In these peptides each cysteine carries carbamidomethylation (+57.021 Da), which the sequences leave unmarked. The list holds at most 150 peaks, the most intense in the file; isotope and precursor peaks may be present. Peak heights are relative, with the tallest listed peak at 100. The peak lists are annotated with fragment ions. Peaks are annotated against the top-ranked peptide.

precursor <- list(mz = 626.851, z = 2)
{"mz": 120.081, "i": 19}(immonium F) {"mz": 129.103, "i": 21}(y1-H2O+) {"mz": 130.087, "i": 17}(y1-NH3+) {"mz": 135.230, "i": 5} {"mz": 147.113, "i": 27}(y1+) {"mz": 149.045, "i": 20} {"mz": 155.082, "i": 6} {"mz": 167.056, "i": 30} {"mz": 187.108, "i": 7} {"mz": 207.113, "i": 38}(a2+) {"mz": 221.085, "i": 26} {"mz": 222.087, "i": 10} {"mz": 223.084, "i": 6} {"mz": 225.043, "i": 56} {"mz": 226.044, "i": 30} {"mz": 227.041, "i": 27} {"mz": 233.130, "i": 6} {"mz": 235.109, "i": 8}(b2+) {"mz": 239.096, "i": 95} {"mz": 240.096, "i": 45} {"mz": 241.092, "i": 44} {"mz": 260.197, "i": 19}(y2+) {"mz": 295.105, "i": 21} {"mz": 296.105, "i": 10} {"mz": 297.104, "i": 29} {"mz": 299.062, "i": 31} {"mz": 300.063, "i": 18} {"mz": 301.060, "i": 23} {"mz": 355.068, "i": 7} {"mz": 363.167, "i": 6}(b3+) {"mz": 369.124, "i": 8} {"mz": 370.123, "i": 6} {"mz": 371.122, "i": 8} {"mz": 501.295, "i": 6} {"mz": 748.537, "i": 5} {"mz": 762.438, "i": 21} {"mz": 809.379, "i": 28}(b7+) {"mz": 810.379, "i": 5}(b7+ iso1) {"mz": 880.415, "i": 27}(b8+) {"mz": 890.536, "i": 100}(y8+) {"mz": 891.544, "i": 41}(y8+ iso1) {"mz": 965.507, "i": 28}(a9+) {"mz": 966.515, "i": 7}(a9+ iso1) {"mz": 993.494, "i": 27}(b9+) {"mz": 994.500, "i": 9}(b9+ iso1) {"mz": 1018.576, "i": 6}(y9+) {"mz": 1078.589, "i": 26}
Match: SFQPVIDAIIK with a sodium ion in place of a proton (+21.982 Da) (unlocalised)
Match confidence: 90%
Next best: none in contention
From protein: Polyribonucleotide nucleotidyltransferase (pnp, Q57A96)
Protein's organism: Brucella abortus

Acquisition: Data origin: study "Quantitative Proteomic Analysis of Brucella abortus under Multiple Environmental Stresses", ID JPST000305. Organism: Brucella abortus. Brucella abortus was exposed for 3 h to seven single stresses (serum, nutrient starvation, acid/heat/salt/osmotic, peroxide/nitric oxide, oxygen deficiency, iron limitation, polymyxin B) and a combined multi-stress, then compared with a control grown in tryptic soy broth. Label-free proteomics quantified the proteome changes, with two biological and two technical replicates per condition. Sample conditions: strain: 104-M; material: cells. Protease: trypsin. These spectra were measured on Q Exactive.